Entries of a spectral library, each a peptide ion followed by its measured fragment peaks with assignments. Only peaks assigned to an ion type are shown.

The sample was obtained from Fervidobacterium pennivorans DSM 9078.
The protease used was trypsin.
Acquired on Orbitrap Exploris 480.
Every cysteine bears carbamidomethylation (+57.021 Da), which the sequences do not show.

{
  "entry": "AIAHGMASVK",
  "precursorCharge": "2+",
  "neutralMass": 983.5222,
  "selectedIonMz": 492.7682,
  "m_z": [129.10, 130.09, 147.11, 157.13, 185.13, 240.13, 246.18, 256.16, 258.15, 333.21, 365.19, 393.22, 397.16, 400.71, 404.25, 410.71, 419.72, 450.25, 457.25, 535.29, 581.29, 592.31, 624.33, 652.32, 711.36, 729.37, 739.35, 800.41, 820.42, 838.43],
  "rel": [91.5, 57.2, 89.3, 100.0, 46.3, 5.7, 10.9, 4.4, 15.4, 7.2, 51.2, 9.2, 10.0, 37.1, 8.0, 4.9, 39.8, 7.3, 13.0, 5.9, 8.4, 65.0, 5.4, 10.2, 5.9, 30.4, 14.5, 49.1, 7.7, 21.6],
  "annotation": ["y1-H2O", "y1-NH3", "y1", "a2", "b2", "int(ASV-H2O)", "y2", "b3", "int(ASV)", "y3", "y7^2", "b4", "int(AHGM)", "y8^2", "y4", "b9-H2O^2", "b9^2", "b5", "y9^2", "y5", "b6", "y6", "a7", "b7", "y7-H2O", "y7", "b8", "y8", "b9-H2O", "b9"]
}
Estimated confidence: secure, 99%